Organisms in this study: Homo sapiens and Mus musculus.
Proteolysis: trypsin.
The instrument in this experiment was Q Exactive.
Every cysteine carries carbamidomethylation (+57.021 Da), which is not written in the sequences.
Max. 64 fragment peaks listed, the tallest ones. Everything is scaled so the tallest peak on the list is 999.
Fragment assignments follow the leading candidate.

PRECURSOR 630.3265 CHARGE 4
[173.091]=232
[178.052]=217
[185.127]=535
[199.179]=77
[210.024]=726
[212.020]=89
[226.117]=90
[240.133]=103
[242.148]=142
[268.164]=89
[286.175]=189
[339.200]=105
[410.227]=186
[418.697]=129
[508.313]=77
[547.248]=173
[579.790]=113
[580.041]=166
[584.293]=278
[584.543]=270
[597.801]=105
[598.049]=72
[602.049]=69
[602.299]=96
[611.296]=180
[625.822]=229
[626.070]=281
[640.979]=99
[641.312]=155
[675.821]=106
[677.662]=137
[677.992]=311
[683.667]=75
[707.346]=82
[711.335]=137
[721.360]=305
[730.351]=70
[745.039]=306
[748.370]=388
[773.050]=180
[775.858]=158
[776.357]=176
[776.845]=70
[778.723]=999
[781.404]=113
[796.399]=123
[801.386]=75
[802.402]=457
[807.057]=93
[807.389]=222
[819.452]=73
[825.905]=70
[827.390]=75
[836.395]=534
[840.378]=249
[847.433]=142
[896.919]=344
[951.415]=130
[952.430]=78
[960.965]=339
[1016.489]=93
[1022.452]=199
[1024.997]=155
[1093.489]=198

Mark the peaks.
707.35 is y6, 836.40 is y7, 418.70 is y7^2+, 951.42 is y8, 1022.45 is y9, 1093.49 is y10, 547.25 is y10^2+, 611.30 is y11^2+, 675.82 is y12^2+, 711.34 is y13^2+, 775.86 is y14^2+, 840.38 is y15^2+, 896.92 is y16^2+, 960.97 is y17^2+, 640.98 is y17^3+, 1025.00 is y18^2+, 683.67 is y18^3+, 721.36 is y19^3+, 745.04 is y20^3+, 778.72 is y21^3+, 584.29 is y21^4+, 802.40 is y22^3+, 602.05 is y22^4+, 185.13 is b2, 286.18 is b3, 602.30 is y5-H2O, 1016.49 is y18-NH3^2+, 268.16 is b3-H2O, 339.20 is b4-H2O, 625.82 is prec-H2O^4+, 626.07 is prec-NH3^4+, 173.09 is int(AT), 242.15 is int(LQ), 584.54 is y21^4+ iso1, 641.31 is y17^3+ iso1, 776.36 is y14^2+ iso1

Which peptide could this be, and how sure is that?
LATALQKLEEAEKAADESERGMK (near certain, 99%)